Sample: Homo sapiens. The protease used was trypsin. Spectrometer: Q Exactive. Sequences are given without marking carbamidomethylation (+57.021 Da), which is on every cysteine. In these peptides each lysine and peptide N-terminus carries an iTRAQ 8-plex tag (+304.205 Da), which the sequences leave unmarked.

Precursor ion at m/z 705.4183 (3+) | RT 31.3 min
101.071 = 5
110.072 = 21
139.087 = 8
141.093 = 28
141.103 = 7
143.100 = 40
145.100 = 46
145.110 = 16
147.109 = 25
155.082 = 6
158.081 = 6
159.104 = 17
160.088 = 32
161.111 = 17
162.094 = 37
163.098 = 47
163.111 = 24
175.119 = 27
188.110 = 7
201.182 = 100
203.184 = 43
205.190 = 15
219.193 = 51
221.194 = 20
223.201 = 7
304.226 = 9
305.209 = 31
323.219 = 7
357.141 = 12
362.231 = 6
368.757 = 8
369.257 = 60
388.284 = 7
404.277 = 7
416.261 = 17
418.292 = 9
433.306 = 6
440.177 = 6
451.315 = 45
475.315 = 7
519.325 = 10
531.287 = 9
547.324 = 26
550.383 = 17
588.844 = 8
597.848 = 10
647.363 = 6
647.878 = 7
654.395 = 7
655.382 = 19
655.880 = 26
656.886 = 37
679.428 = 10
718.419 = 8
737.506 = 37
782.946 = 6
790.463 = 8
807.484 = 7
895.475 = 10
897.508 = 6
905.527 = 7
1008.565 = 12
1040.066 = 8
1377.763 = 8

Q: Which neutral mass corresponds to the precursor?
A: Result 2113.233 Da; calc: (m/z − 1.00728) × 3.

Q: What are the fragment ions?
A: 451.315 y1; 550.383 y2; 679.428 y3; 807.484 y4; 1377.763 y10; 737.506 b1; 369.257 b1++; 547.324 b5++; 597.848 b6++; 654.395 b7++; 718.419 b8++; 782.946 b9++; 433.306 y1-H2O; 790.463 y4-NH3; 588.844 b6-H2O++; 357.141 internal-PGSD; 101.071 Imm-Q; 305.209 cleaved tag

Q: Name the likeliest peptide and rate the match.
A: {"KPGSDTLQEVK": "99%"}